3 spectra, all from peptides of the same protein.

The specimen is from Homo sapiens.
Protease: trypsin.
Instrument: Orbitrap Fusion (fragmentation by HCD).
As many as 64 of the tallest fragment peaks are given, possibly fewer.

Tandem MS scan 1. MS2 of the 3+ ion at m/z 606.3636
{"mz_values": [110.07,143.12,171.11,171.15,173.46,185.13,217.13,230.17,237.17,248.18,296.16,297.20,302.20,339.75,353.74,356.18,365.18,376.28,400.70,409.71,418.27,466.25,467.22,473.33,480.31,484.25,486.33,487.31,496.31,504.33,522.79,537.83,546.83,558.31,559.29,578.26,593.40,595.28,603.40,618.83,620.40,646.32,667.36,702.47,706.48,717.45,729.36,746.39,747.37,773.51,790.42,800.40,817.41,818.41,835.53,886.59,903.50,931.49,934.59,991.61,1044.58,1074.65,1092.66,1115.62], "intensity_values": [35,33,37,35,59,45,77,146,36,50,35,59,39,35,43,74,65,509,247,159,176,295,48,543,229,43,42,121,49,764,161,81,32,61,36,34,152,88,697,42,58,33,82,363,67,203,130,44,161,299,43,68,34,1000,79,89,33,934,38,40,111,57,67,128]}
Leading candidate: [TMT6plex]-AEESTAIIAVVQK[TMT6plex]
Confidence in the match: 0.99
Fragment ions: [(376.28, "y1"), (504.33, "y2"), (603.40, "y3"), (302.20, "y3++"), (702.47, "y4"), (773.51, "y5"), (886.59, "y6"), (646.32, "b4"), (747.37, "b5"), (818.41, "b6"), (931.49, "b7"), (1044.58, "b8"), (1115.62, "b9"), (486.33, "y2-H2O"), (487.31, "y2-NH3"), (729.36, "b5-H2O"), (800.40, "b6-H2O"), (790.42, "a6"), (903.50, "a7"), (143.12, "internal AV-CO"), (171.11, "internal AV"), (185.13, "internal AI"), (230.17, "intact tag")]

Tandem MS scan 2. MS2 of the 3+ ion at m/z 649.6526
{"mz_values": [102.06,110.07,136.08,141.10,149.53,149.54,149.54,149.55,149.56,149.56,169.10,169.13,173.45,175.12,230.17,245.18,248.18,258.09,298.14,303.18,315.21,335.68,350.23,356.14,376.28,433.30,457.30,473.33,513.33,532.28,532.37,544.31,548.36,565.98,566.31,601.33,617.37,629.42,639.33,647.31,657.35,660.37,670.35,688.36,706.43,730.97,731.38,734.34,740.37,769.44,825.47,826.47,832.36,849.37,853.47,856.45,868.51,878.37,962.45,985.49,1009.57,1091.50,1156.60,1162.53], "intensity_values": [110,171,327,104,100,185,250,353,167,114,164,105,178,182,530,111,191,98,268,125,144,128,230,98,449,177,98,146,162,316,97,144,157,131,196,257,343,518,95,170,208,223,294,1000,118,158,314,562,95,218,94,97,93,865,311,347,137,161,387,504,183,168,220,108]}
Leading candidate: [TMT6plex]-WQGSPAELDSDTQGAR
Confidence in the match: 0.99
Fragment ions: [(175.12, "y1"), (303.18, "y3"), (532.28, "y5"), (647.31, "y6"), (734.34, "y7"), (849.37, "y8"), (962.45, "y9"), (1091.50, "y10"), (1162.53, "y11"), (544.31, "b2"), (601.33, "b3"), (688.36, "b4"), (856.45, "b6"), (985.49, "b7"), (670.35, "b4-H2O"), (660.37, "a4"), (298.14, "internal PAE"), (102.06, "E immonium"), (230.17, "intact tag")]

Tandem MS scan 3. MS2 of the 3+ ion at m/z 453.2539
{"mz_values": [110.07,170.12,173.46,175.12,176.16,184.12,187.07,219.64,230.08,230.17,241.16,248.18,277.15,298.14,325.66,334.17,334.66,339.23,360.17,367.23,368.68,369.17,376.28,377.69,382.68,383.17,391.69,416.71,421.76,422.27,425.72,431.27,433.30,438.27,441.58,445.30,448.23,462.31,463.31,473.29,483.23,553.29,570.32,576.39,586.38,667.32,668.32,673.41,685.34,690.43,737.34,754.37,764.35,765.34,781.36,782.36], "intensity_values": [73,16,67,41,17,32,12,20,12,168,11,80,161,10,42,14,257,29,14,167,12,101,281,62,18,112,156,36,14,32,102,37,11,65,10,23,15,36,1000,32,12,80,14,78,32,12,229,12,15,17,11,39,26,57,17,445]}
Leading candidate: [TMT6plex]-HADDNISK[TMT6plex]
Confidence in the match: 0.99
Fragment ions: [(376.28, "y1"), (463.31, "y2"), (576.39, "y3"), (690.43, "y4"), (367.23, "b1"), (184.12, "b1++"), (438.27, "b2"), (219.64, "b2++"), (553.29, "b3"), (277.15, "b3++"), (668.32, "b4"), (334.66, "b4++"), (782.36, "b5"), (391.69, "b5++"), (448.23, "b6++"), (445.30, "y2-H2O"), (673.41, "y4-NH3"), (325.66, "b4-H2O++"), (764.35, "b5-H2O"), (765.34, "b5-NH3"), (382.68, "b5-H2O++"), (383.17, "b5-NH3++"), (483.23, "b7-NH3++"), (339.23, "a1"), (754.37, "a5"), (187.07, "internal AD"), (230.08, "internal DN"), (110.07, "H immonium"), (230.17, "intact tag")]

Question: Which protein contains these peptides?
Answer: Rho GTPase-activating protein 6 (ARHGAP6, O43182).

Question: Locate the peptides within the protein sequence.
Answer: HADDNISK (532-539), AEESTAIIAVVQK (581-593), WQGSPAELDSDTQGAR (783-798).

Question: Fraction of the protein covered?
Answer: Of 974 residues, they cover 37 (4%).